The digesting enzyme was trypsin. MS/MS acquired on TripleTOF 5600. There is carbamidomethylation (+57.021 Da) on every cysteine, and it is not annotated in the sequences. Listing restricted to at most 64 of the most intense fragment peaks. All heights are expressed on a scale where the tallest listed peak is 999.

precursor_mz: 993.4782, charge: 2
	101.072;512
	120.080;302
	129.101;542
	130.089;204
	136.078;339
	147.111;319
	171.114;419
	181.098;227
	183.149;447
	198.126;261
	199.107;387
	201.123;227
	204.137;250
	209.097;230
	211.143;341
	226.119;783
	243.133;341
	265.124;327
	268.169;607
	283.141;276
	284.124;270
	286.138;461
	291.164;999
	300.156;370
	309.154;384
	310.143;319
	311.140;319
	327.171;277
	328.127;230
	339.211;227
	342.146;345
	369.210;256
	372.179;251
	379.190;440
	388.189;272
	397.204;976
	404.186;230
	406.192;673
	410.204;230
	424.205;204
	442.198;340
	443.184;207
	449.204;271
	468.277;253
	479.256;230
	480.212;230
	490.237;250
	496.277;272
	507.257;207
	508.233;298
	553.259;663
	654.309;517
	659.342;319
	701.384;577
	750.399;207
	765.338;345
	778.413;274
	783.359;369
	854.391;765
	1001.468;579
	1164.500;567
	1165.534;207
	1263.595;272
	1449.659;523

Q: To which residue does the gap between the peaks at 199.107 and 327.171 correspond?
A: The difference is 128.064, which corresponds to glutamine (Q), residue mass 128.059.

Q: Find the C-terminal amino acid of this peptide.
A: That is lysine (K).

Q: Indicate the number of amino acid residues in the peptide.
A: It contains 18 residues.

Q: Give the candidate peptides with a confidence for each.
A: TPQPIGEVYFAETFDSGK [0.99]

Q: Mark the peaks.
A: y3 = 291.164 | internal PQ = 226.119 | y8 = 854.391 | y4 = 406.192 | y5 = 553.259 | y9 = 1001.468 | y10 = 1164.500 | y1-H2O = 129.101 | y13 = 1449.659 | y6 = 654.309 | immonium Q = 101.072 | internal GEV = 286.138 | internal PI-CO = 183.149 | a2 = 171.114 | b2 = 199.107 | b3-H2O = 309.154 | internal IGE = 300.156 | y7 = 783.359 | y7-H2O = 765.338 | internal PI = 211.143 | immonium Y = 136.078 | y1 = 147.111 | b3-NH3 = 310.143 | internal YF = 311.140 | internal PIGEVY = 659.342 | immonium F = 120.080 | b3 = 327.171 | y4-H2O = 388.189 | internal PIGEV = 496.277 | y11 = 1263.595 | internal GEVY = 449.204 | internal PQ-CO = 198.126 | y2 = 204.137 | b2-H2O = 181.098 | y1-NH3 = 130.089

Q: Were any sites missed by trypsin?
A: The peptide contains none.